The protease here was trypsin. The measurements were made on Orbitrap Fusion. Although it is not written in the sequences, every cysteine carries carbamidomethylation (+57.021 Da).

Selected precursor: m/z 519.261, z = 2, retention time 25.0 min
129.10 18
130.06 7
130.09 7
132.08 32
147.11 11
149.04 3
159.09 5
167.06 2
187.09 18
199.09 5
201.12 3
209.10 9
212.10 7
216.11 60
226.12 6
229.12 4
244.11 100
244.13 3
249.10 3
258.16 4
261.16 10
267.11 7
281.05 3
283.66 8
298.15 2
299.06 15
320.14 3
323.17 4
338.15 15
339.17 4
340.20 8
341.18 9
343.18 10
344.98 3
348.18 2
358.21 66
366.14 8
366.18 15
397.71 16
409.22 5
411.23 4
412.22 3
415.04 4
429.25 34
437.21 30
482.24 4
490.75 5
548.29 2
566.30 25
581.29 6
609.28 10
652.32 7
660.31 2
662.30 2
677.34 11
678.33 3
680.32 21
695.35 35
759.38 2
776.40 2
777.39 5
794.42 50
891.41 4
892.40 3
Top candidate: GWVEHAPNK
ID confidence: very high
Competing matches: none close
PTMs: none
Elemental formula: C47H68N14O13
Calculated monoisotopic mass: 1036.5090 Da
Matched intensity: 83%
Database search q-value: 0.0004
Precursor neutral mass: 1036.507 Da
Peak assignments: 244.11 b2, 358.21 y3, 216.11 a2, 794.42 y7, 695.35 y6, 429.25 y4, 437.21 int VEHA, 566.30 y5, 680.32 b6, 129.10 y1-H2O, 397.71 y7^2, 366.18 int VEH, 338.15 int EHA, 147.11 y1, 677.34 y6-H2O, 609.28 b5, 261.16 y2, 343.18 b3, 341.18 y3-NH3, 209.10 int HA, 340.20 y3-H2O, 283.66 y5^2, 130.09 y1-NH3, 652.32 a6, 267.11 int EH, 212.10 int PN, 581.29 a5, 490.75 y8^2, 777.39 y7-NH3, 159.09 Imm-W, 891.41 b8, 411.23 y4-H2O, 229.12 int VE, 339.17 y6-H2O^2, 482.24 y8-NH3^2, 249.10 int EH-H2O, 320.14 int EHA-H2O, 201.12 int VE-CO, 244.13 y2-NH3, 412.22 y4-NH3, 348.18 y6^2, 662.30 b6-H2O, 776.40 y7-H2O